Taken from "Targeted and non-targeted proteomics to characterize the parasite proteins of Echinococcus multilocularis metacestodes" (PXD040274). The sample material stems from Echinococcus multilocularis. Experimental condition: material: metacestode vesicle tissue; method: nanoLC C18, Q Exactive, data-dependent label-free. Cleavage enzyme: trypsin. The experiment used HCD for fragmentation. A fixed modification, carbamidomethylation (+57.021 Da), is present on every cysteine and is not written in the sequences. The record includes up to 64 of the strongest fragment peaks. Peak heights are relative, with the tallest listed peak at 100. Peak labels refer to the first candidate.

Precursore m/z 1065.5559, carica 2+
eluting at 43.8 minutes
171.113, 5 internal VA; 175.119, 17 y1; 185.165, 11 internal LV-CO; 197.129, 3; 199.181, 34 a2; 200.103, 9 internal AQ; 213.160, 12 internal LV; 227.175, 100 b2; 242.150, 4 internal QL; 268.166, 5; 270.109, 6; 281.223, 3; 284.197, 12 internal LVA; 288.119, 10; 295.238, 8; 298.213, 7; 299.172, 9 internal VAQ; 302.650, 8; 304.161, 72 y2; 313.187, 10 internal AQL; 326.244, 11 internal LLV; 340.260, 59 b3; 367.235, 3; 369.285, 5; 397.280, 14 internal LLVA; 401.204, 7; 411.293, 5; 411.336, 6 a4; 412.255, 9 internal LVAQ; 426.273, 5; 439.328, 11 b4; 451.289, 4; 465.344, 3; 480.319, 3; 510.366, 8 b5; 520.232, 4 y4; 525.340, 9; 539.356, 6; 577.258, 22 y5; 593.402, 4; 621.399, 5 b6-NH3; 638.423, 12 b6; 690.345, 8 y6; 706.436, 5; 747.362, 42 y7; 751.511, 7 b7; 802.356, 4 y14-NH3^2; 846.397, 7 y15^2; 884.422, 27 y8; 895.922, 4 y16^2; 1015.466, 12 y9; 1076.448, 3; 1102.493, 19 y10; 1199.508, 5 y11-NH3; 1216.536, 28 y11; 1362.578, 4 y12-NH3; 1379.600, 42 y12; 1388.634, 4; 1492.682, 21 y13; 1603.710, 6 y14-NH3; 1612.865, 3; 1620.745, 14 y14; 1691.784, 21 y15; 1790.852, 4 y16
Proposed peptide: LLLVAQLYNSMHGLGTDER (confident, 99%)
Chemical formula: C93H152N26O29S; Calculated monoisotopic mass: 2129.0939 Da; Explained intensity: 86%; Measured neutral mass: 2129.097 Da